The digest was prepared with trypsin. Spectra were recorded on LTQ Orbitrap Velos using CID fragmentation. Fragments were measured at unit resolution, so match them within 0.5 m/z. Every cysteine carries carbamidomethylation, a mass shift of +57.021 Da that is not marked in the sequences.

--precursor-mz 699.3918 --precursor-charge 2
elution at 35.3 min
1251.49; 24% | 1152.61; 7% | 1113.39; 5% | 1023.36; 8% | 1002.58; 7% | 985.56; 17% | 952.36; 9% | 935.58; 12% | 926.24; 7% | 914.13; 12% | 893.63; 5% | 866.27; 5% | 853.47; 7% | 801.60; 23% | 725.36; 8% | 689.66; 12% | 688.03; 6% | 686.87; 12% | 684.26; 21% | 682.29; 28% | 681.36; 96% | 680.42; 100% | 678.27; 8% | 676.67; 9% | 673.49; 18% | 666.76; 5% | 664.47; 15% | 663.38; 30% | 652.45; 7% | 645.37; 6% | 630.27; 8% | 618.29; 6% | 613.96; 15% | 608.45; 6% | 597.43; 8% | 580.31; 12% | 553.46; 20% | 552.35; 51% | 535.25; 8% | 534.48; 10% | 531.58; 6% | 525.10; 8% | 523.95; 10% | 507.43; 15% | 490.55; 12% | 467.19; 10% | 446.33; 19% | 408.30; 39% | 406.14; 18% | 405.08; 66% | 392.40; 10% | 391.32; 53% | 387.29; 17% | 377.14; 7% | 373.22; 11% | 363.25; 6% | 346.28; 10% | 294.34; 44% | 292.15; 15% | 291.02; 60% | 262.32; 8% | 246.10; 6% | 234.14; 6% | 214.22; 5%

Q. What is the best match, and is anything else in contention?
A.
#1 GNIQAIQGAVAEVK | near certain, 99%

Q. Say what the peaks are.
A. {"246.10": "y2", "446.33": "y4", "673.49": "y7", "801.60": "y8", "985.56": "y10", "613.96": "y12++", "597.43": "b6", "725.36": "b7", "853.47": "b9", "952.36": "b10", "1152.61": "b12", "1251.49": "b13", "467.19": "b5-NH3", "580.31": "b6-NH3", "935.58": "b10-NH3"}

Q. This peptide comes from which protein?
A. Uncharacterized protein (BN1723_013312, A0A0G4LRA8), residues 319 to 332 (shared; other genes: 2).

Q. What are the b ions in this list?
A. b6, b7, b9, b10, b12 and b13.

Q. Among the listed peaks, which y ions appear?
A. y2, y4, y7, y8, y10 and y12.

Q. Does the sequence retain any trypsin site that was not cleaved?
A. It has none.